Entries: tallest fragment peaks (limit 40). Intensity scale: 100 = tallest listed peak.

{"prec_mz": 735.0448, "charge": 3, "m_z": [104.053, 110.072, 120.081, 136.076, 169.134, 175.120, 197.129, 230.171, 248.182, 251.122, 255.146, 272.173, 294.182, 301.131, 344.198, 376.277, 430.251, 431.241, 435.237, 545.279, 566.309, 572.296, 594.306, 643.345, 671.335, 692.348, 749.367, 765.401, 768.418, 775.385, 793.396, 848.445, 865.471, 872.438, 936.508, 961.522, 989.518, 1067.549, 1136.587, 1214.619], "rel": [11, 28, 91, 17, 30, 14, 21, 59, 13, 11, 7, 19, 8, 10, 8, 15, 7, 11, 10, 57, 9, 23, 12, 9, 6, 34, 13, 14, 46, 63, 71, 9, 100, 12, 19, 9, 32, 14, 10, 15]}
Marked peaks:
175.120 → y1+
272.173 → y2+
435.237 → y3+
572.296 → y4+
768.418 → y6+
865.471 → y7+
936.508 → y8+
1067.549 → y9+
1214.619 → y10+
430.251 → b2+
545.279 → b3+
692.348 → b4+
793.396 → b5+
989.518 → b7+
1136.587 → b8+
255.146 → y2-NH3+
848.445 → y7-NH3+
775.385 → b5-H2O+
872.438 → b6-H2O+
765.401 → a5+
961.522 → a7+
169.134 → internal-PV-CO
197.129 → internal-PV
294.182 → internal-PPV
301.131 → internal-HY
344.198 → internal-PVF
431.241 → internal-PPVH
594.306 → internal-PPVHY
104.053 → immonium M
110.072 → immonium H
120.081 → immonium F
136.076 → immonium Y
230.171 → tag ion
Matches: {"[TMT6plex]-AEDFTPVFMAPPVHYPR": "almost certain"}
Modifications: a TMT 6/10/11-plex tag on the N-terminus
Precursor error: -0.4 ppm
Explained intensity: 92%
Source protein: Grainyhead-like protein 2 homolog (GRHL2, Q6ISB3)
Taxon: Homo sapiens

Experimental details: organism=Homo sapiens. Sample conditions: strain: iPSC line with NKX2-1 GFP and SFTPC tdTomato reporters; material: iPSC-derived alveolar epithelial type 2 cells; genotype: doxycycline-inducible KRAS G12D in AAVS1; extract: whole proteome; tmt mix: doxycycline vs vehicle. Protein cleavage by trypsin. Note that the instrument was Q Exactive HF-X. Where isotope peaks gave a fragment's charge, it was converted to its singly charged m/z.